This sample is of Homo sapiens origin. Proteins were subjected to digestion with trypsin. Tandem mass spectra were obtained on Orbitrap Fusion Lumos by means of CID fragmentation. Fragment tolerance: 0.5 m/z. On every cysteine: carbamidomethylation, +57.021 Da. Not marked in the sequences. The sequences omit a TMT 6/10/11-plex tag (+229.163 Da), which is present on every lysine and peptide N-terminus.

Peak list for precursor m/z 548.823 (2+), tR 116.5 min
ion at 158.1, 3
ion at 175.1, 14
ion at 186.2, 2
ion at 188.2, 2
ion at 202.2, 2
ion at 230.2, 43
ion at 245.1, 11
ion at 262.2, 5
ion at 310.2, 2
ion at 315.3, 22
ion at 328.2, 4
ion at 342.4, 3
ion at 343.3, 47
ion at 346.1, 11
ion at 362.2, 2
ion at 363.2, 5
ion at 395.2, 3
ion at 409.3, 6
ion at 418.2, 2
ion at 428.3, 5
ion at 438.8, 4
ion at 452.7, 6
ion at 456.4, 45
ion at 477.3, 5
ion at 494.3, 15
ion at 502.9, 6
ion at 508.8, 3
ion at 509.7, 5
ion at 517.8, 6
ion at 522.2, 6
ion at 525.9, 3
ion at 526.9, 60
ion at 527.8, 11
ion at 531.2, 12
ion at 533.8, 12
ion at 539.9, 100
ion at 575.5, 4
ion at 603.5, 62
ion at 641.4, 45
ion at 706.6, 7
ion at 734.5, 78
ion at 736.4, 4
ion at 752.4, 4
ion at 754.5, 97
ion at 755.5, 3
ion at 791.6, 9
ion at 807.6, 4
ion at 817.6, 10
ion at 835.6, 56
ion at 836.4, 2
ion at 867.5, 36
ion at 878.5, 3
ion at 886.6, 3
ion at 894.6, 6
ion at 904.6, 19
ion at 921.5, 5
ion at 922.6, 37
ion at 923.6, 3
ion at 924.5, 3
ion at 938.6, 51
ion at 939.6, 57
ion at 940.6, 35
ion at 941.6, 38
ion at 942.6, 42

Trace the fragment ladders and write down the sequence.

A neutral mass of 1095.631 Da follows from the precursor at m/z 548.823 with charge 2+.

From the C-terminus, the y series, with water plus one proton (19.018) as its origin:
y1 175.1: +156.1 = R
y2 262.2: +87.1 = S
y3 363.2: +101.0 = T
y4 494.3: +131.1 = M
y5 641.4: +147.1 = F
y6 754.5: +113.1 = L/I
From the final y ion to the full peptide (MH+): 342.1 = L/I with the terminal +229.16

b ladder from the N-terminus, baseline proton = 1.007:
b1 343.3: +342.3 = L/I with the terminal +229.16
b2 456.4: +113.1 = L/I
b3 603.5: +147.1 = F
b4 734.5: +131.0 = M
b5 835.6: +101.1 = T
b6 922.6: +87.0 = S
Remaining mass between the last b ion and MH+ - H2O: 156.0 = R

Spectrum assigned to LLFMTSR (calc. 1095.631 Da). Telling L from I takes more than these masses.

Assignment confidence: confident, 99%
Annotated peaks:
  158.1 y1-NH3
  175.1 y1
  245.1 y2-NH3
  262.2 y2
  315.3 a1
  343.3 b1
  363.2 y3
  428.3 a2
  456.4 b2
  477.3 y4-NH3
  494.3 y4
  539.9 p-H2O²⁺
  575.5 a3
  603.5 b3
  641.4 y5
  706.6 a4
  734.5 b4
  736.4 y6-H2O
  754.5 y6
  755.5 y6 isotope
  807.6 a5
  817.6 b5-H2O
  835.6 b5
  836.4 b5 isotope
  894.6 a6
  904.6 b6-H2O
  922.6 b6
  923.6 b6 isotope